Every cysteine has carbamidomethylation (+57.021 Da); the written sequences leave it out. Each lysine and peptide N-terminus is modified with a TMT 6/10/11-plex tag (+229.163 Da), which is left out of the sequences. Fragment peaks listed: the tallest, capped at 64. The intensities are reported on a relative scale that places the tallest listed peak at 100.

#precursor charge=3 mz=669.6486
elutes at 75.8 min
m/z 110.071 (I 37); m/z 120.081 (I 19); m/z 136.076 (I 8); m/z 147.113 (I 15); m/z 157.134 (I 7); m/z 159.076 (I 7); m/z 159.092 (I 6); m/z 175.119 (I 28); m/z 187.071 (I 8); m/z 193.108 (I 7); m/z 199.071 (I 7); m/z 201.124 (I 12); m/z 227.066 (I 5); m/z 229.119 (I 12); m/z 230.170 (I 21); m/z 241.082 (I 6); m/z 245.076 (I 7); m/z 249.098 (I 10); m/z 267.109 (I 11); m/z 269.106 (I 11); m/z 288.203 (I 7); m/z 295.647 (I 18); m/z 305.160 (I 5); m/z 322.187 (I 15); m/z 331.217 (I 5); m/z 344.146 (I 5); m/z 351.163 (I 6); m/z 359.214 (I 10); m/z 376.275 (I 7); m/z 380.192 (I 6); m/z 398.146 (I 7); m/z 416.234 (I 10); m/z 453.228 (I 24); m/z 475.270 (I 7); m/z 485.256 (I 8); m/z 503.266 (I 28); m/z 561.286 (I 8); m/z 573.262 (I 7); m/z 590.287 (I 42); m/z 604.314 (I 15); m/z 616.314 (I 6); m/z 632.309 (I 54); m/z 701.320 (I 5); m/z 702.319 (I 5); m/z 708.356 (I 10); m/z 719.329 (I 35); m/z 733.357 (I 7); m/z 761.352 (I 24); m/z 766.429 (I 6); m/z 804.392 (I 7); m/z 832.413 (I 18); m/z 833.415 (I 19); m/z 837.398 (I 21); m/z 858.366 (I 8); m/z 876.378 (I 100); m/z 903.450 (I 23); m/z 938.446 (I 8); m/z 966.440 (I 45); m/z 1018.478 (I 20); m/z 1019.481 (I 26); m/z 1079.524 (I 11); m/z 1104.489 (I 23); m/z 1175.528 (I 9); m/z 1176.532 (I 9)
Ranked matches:
* EGSEEDLDALEHMFR: confident, 99%
Mods: only the fixed ones
Chemical formula: C82[13C]4H132N21[15N]O31S
Calculated mass: 2005.9254 Da
Explained intensity: 79%
Backbone bonds with an ion: 14 of 14
Protein's organism: Homo sapiens
Peak annotations:
110.07  immonium H
120.08  immonium F
159.08  DA-CO internal
175.12  y1
187.07  DA internal
201.12  DL-CO internal
227.07  ED-H2O internal
229.12  DL internal
230.17  intact tag
245.08  ED internal
249.10  EH-H2O internal
267.11  EH internal
269.11  HM internal
295.65  y4(2+)
305.16  y2-NH3
322.19  y2
331.22  a1
344.15  DLD internal
351.16  y5-H2O(2+)
359.21  b1
380.19  LEH internal
416.23  b2
453.23  y3
475.27  a3
485.26  b3-H2O
503.27  b3
573.26  y4-NH3
590.29  y4
604.31  a4
632.31  b4
701.32  y5-H2O
719.33  y5
733.36  a5
761.35  b5
832.41  y6
833.42  y6+i
858.37  b6-H2O
876.38  b6
903.45  y7
1018.48  y8
1019.48  y8+i
1104.49  b8
1175.53  b9
1176.53  b9+i

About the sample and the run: The origin of the sample is Homo sapiens. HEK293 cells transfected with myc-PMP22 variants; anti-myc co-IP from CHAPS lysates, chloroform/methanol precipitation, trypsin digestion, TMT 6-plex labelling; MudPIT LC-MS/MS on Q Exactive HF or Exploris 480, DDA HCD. Conditions of this sample: strain: HEK293; material: cell lysate; treatment: anti-myc co-immunoprecipitation (PMP22 bait); extract: anti-myc immunoprecipitate; method: TMT 6-plex, MudPIT LC-MS/MS. The proteins underwent trypsin digestion. Fragmentation was done with HCD.